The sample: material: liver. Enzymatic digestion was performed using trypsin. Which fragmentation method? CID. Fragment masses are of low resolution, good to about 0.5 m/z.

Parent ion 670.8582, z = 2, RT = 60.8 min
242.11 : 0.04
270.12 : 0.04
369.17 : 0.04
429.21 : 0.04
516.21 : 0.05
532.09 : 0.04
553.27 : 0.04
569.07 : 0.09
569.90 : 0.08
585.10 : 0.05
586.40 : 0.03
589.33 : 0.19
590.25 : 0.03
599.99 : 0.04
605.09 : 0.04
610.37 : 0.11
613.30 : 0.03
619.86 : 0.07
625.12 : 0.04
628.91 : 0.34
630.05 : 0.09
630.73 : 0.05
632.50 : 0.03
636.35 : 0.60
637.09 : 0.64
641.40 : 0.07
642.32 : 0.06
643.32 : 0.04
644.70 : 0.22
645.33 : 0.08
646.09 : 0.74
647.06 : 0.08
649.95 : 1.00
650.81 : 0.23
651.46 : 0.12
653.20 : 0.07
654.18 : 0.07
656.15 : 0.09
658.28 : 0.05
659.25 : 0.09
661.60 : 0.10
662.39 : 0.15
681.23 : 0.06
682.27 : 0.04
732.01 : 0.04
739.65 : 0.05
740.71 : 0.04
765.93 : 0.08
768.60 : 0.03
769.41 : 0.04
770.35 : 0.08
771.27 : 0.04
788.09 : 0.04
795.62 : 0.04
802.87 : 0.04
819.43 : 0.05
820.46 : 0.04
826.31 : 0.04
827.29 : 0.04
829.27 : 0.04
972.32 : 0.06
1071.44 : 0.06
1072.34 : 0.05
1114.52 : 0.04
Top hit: (+57.02)-VLVYEALDYAK, 30%
Peak identities: 972.32 [y8], 1071.44 [y9], 270.12 [b2], 369.17 [b3], 242.11 [a2], 1072.34 [y9 M+1]